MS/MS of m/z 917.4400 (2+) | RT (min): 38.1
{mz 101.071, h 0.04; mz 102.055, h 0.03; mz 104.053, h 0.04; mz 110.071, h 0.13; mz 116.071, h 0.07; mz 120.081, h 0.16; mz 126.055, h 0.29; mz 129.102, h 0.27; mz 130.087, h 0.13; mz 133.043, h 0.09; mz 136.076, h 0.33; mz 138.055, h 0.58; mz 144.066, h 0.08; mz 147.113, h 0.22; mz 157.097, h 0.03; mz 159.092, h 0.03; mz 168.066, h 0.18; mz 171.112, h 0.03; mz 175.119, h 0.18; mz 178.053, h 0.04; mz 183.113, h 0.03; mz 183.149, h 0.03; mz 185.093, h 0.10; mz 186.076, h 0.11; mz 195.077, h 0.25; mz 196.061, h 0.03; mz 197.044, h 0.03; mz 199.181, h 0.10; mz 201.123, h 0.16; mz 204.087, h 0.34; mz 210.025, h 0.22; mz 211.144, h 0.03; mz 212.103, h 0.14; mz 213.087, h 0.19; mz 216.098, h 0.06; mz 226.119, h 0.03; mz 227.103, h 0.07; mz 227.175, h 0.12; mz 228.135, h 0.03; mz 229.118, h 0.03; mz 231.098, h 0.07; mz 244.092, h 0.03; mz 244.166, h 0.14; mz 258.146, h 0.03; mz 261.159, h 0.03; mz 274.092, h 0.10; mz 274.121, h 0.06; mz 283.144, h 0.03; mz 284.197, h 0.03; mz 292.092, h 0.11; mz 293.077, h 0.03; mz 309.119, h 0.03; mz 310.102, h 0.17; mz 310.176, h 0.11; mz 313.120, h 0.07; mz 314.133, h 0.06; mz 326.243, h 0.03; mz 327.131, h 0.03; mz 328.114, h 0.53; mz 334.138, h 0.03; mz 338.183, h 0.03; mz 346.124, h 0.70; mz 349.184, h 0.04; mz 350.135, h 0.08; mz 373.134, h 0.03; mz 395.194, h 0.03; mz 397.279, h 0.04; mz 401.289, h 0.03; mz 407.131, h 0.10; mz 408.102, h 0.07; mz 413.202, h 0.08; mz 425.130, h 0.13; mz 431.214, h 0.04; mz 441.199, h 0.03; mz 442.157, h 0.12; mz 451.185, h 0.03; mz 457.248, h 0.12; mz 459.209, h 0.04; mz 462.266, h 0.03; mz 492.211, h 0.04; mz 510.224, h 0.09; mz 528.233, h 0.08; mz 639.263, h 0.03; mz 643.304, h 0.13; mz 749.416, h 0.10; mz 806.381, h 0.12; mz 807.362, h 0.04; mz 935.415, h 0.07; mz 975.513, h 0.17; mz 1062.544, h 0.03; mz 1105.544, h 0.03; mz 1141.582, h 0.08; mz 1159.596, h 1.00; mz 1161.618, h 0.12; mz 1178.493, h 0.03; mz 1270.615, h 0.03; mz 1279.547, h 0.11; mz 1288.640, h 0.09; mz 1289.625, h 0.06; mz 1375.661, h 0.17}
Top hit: [Acetyl]-TSDISEPSPESSILSSR
Match probability: 99%
Close rivals: -
Monoisotopic mass: 1832.8640 Da; Precursor mass error: +0.8 ppm; Intensity explained: 34%; Taxon: Homo sapiens; Neutral mass: 1832.865 Da
Ion assignments: imm E 102.055, a_1 116.071, b_1 144.066, y_1 175.119, b_2-H2O 213.087, b_2 231.098, internal SEP 314.133, b_3-H2O 328.114, b_3 346.124, y_3 349.184, a_4 431.214, b_4-H2O 441.199, b_4 459.209, y_4 462.266, b_5-H2O 528.233, y_7 749.416, y_9 975.513, y_10 1062.544, y_11-H2O 1141.582, y_11 1159.596, y_12 1288.640, y_13 1375.661

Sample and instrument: In terms of species, the sample is from Homo sapiens. Experimental condition: material: ejaculated spermatozoa. Protein cleavage by trypsin. The data were collected using HCD fragmentation.